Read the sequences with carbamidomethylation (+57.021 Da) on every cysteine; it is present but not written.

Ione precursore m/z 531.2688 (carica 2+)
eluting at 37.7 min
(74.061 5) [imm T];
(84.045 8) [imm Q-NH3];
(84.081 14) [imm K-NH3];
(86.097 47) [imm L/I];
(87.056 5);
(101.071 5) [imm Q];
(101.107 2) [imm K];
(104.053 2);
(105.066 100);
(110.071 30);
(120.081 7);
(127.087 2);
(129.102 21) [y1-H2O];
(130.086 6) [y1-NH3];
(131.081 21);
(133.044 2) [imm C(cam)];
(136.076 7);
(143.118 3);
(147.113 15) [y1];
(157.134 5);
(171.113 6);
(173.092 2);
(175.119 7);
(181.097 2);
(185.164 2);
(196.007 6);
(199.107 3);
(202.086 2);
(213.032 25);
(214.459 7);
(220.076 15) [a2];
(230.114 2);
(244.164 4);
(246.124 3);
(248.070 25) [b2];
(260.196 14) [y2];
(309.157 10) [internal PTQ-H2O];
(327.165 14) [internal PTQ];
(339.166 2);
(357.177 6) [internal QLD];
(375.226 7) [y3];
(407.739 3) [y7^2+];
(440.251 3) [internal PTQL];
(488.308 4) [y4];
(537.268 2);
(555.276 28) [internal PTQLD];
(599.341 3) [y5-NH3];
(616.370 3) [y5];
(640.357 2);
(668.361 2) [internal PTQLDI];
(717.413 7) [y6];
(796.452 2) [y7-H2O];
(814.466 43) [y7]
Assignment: SCPTQLDIK 99%
Modified residues: only the fixed ones
Mass error: +0.7 ppm
Intensity explained: 55%
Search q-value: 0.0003
From protein: Dihydropyrimidine dehydrogenase [NADP(+)] (DPMN_064055, A0A9D4CCY5)
Observed mass: 1060.523 Da
Order not shown by the fragments: S1-C2

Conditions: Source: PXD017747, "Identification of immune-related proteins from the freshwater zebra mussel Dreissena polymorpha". Biological source: Dreissena polymorpha. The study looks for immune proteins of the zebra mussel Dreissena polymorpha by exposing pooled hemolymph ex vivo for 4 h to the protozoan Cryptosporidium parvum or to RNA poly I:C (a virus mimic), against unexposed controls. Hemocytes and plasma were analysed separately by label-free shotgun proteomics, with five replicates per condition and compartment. Protease used: trypsin. MS used: Q Exactive HF.